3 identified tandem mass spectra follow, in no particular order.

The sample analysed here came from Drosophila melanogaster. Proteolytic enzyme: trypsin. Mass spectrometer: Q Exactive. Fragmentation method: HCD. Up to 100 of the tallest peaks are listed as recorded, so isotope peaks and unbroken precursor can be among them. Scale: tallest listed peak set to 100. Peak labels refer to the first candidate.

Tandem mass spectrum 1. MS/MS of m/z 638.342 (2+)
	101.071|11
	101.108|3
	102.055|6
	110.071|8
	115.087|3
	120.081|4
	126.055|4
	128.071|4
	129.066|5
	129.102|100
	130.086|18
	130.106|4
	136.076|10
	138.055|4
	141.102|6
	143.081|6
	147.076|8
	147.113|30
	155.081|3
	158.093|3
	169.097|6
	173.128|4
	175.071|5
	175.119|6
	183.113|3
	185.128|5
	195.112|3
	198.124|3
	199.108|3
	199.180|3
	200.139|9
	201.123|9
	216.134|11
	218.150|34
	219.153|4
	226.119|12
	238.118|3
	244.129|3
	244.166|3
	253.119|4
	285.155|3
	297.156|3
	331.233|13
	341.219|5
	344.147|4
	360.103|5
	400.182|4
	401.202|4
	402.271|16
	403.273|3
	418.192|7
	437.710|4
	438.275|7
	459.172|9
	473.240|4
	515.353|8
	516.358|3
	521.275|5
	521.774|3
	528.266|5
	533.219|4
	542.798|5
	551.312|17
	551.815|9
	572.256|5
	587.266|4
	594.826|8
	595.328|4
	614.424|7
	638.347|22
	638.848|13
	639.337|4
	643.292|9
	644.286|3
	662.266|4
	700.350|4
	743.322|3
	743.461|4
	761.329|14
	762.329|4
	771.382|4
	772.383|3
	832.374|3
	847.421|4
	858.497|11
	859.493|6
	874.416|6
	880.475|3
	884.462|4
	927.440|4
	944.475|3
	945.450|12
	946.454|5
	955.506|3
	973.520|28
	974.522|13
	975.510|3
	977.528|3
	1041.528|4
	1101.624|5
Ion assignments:
y1 147.11
y2 218.15
y3 331.23
y4 402.27
y5 515.35
y6 614.42
y7 743.46
y8 858.50
y9 973.52
y10 1101.62
y10++ 551.31
y11++ 594.83
b2 175.07
b4 418.19
b5 533.22
b6 662.27
b7 761.33
b8 874.42
b8++ 437.71
b9 945.45
y1-H2O 129.10
y1-NH3 130.09
y2-H2O 200.14
y2-NH3 201.12
y9-H2O 955.51
y10-NH3++ 542.80
b3-H2O 285.16
b4-H2O 400.18
b7-H2O 743.32
b9-H2O 927.44
a2 147.08
int(IA) 185.13
int(SK-H2O) 198.12
int(SK) 216.13
int(KD) 244.13
int(DEV) 344.15
int(DDE) 360.10
int(DDEV) 459.17
immonium K 101.11
immonium E 102.06
y1-H2O isotope 130.11
y2 isotope 219.15
y4 isotope 403.27
y5 isotope 516.36
y10++ isotope 551.82
y11++ isotope 595.33
b7 isotope 762.33
y8 isotope 859.49
b9 isotope 946.45
y9 isotope 974.52
Proposed peptide: SSKDDEVIALAK
Assignment confidence: 0.99
Close rivals: n/a
Species: Drosophila melanogaster; Order taken from the database: none

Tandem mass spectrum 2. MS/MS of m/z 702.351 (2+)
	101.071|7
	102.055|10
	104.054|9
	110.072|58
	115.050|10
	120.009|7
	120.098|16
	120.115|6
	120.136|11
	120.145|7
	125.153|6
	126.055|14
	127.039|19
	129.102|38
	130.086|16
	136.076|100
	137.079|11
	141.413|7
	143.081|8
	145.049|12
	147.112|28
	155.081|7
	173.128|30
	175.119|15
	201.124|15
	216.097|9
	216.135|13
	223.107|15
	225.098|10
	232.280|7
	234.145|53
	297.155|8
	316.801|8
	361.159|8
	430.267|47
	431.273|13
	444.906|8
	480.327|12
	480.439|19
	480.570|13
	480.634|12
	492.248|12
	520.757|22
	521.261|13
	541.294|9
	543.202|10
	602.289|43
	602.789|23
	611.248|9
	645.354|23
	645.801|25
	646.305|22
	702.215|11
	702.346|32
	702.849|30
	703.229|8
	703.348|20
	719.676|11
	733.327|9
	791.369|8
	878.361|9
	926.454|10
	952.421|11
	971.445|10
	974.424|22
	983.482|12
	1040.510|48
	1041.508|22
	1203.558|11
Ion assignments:
y1 147.11
y2 234.15
y4 430.27
y6 645.35
y9 926.45
y10 983.48
y10++ 492.25
y11 1040.51
y11++ 520.76
y12 1203.56
y12++ 602.29
y13++ 645.80
b2 201.12
b10 974.42
y1-H2O 129.10
y1-NH3 130.09
y2-H2O 216.14
y5-NH3 541.29
a2 173.13
prec++ 702.35
int(GG) 115.05
int(SQ) 216.10
int(SH) 225.10
immonium Q 101.07
immonium H 110.07
immonium Y 136.08
immonium Y isotope 137.08
y4 isotope 431.27
y11++ isotope 521.26
y12++ isotope 602.79
y13++ isotope 646.31
prec++ isotope 702.85
prec++ 2nd isotope 703.35
y11 isotope 1041.51
Proposed peptide: LSYGGGSHSQPVSK
Assignment confidence: 0.99
Close rivals: n/a
Species: Drosophila melanogaster; Order taken from the database: G6-H8, S9-Q10, P11-V12

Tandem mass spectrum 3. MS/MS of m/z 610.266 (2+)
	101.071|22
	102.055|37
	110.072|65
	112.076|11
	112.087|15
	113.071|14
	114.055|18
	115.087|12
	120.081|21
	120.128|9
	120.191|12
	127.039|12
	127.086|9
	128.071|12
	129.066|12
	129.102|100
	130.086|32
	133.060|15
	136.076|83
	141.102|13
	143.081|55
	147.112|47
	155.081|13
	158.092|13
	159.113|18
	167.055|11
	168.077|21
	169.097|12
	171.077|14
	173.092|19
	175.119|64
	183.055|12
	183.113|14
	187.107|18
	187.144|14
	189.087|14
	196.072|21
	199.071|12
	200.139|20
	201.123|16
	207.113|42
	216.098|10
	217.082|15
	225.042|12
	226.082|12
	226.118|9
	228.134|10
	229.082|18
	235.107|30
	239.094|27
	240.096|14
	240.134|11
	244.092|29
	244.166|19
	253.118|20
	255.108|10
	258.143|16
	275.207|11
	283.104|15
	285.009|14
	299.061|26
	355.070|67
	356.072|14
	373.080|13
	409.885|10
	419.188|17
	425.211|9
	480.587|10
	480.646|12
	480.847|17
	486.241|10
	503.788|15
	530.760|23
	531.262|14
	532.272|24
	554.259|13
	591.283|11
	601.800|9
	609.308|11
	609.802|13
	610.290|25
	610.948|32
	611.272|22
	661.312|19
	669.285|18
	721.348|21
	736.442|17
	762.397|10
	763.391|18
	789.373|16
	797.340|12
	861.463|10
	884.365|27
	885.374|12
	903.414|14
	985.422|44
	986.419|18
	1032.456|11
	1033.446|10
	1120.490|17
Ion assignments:
y1 175.12
y3 425.21
y4 554.26
y5 669.29
y6 797.34
y7 884.37
y8 985.42
b2 235.11
y1-NH3 158.09
a2 207.11
immonium Q 101.07
immonium E 102.06
immonium R-NH3 112.09
immonium Y 136.08
y7 isotope 885.37
y8 isotope 986.42
Proposed peptide: YATSQDESYR
Assignment confidence: 0.99
Close rivals: n/a
Order taken from the database: Y1-A2, S8-Y9